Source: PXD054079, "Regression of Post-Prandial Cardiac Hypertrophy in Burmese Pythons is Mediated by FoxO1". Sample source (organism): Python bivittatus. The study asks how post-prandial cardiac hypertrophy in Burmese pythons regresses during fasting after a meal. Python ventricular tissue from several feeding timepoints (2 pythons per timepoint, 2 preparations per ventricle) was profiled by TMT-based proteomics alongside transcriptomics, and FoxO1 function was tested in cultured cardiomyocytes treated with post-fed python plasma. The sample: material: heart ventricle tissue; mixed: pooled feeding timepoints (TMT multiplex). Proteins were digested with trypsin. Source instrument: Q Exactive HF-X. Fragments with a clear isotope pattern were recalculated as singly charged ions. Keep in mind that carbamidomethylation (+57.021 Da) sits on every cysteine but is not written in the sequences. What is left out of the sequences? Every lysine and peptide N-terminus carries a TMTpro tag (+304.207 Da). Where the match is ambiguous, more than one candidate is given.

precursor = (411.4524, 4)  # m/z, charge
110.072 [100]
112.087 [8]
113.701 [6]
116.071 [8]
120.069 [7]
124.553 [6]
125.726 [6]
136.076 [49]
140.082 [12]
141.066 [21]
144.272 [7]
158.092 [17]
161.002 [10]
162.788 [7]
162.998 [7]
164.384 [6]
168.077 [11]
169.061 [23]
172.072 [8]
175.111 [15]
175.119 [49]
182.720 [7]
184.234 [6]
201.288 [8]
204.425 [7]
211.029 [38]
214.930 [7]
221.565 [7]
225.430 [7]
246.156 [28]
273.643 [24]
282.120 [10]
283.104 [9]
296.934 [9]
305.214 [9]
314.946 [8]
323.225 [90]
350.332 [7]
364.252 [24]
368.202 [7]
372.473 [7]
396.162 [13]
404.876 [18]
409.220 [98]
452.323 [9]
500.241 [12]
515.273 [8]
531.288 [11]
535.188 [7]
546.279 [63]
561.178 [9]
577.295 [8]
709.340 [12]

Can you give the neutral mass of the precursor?
1641.780 Da [(m/z − 1.00728) × 4].

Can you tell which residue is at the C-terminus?
It is arginine (R).

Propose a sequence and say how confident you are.
QGNNESYHYAR (confident)

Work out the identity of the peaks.
H immonium	110.072
y3+	409.220
y4+	546.279
Y immonium	136.076
y1+	175.119
y2+	246.156
y4++	273.643
y1-NH3+	158.092
y5+	709.340
cleaved tag	305.214
internal GN	172.072
R-NH3 immonium	112.087

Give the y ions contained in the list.
y1, y2, y3, y4 and y5.

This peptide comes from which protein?
1,4-alpha-glucan-branching enzyme-like (LOC103054599, A0A9F2R3F0), residues 14 to 24.